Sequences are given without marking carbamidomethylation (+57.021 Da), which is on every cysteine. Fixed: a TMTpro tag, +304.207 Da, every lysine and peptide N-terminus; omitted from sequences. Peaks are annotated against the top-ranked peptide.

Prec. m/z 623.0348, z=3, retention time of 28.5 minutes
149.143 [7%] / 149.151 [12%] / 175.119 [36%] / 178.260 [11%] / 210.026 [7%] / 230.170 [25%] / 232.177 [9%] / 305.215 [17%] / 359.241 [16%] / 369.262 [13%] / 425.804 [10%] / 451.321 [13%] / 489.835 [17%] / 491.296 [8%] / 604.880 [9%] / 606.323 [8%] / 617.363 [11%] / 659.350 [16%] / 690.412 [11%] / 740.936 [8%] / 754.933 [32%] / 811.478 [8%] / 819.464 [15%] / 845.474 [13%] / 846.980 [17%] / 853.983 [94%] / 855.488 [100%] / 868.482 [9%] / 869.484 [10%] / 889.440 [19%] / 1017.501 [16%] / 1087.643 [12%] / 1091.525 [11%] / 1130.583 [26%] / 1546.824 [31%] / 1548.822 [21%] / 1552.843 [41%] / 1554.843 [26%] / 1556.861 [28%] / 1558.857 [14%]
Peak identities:
y1: 175.12
cleaved tag: 305.22
y3: 359.24
b1++: 369.26
b2++: 425.80
b3++: 489.84
b5++: 604.88
prec-NH3+++: 617.36
y6: 659.35
b7++: 690.41
b8++: 754.93
b9++: 811.48
y8: 889.44
y9: 1017.50
y10: 1130.58
Potential peptides:
1) KLQTENGELAR (prob. 0.99)
Mods: only the fixed ones
Chemical formula: C68[13C]14H141N19[15N]4O25
Calculated mass: 1866.0820 Da
Precursor error: +0.3 ppm
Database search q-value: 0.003
Protein match: Myosin-6 (Myh6, Q02566)
Protein's organism: Mus musculus
Neutral mass: 1866.083 Da
Termini: one end was not made by the enzyme

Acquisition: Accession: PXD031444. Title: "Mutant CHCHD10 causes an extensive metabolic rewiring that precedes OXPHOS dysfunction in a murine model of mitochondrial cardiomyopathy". Taxon: Mus musculus. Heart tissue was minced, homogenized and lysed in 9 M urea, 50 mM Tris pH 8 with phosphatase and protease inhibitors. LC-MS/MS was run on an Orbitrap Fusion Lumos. Conditions of this sample: material: heart. Proteins were digested with trypsin. Instrument: Orbitrap Fusion Lumos; fragmentation: HCD.